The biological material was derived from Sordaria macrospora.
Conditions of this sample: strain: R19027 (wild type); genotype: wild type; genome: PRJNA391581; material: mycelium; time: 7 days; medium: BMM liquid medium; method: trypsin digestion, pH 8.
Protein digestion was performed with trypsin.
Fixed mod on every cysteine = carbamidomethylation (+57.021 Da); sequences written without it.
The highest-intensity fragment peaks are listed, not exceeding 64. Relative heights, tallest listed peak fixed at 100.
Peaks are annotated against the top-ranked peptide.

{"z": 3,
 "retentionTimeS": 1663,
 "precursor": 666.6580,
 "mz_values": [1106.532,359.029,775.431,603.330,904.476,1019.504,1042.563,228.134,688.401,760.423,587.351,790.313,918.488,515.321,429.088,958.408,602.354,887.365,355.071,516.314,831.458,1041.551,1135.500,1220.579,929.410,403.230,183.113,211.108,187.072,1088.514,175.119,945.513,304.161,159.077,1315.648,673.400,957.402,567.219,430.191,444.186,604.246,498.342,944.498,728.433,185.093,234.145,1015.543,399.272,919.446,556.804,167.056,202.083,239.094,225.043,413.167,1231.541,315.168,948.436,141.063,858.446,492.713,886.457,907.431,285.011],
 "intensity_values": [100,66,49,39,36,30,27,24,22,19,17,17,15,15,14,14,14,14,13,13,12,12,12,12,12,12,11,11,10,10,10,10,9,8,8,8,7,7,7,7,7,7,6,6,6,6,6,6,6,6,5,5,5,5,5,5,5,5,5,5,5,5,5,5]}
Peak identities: 175.119 [y1 +R]; 498.342 [y4 +PLL]; 728.433 [y6 +ET]; 944.498 [y8 +SE]; 1041.551 [y9 +P]; 556.804 [y10 2+ +A]; 187.072 [b2 +GE]; 957.402 [b10]; 159.077 [a2]; 929.410 [a10]
Candidate: GEEGREGGNAPSEETPLLR
Estimated probability: 90%
Alternatives: none
PTMs: none
Molecular formula: C81H132N26O33
Calculated monoisotopic mass: 1996.9450 Da
Precursor mass error: +3.6 ppm
Backbone bonds with an ion: 7 of 18
Organism: Sordaria macrospora
Observed mass: 1996.952 Da
Residues the ladder does not order: G1-E2, E3-N9, S12-E13, E14-T15, P16-L18
Looks chimeric with: LNSDESTALVER/2 at m/z 667.33, with 228.134 [b2]; 304.161 [y2]; 315.168 [b3]; 403.230 [y3]; 430.191 [b4]; 516.314 [y4]; 587.351 [y5]; 688.401 [y6]; 775.431 [y7]; 904.476 [y8]; 1019.504 [y9]; 1106.532 [y10]; 1220.579 [y11]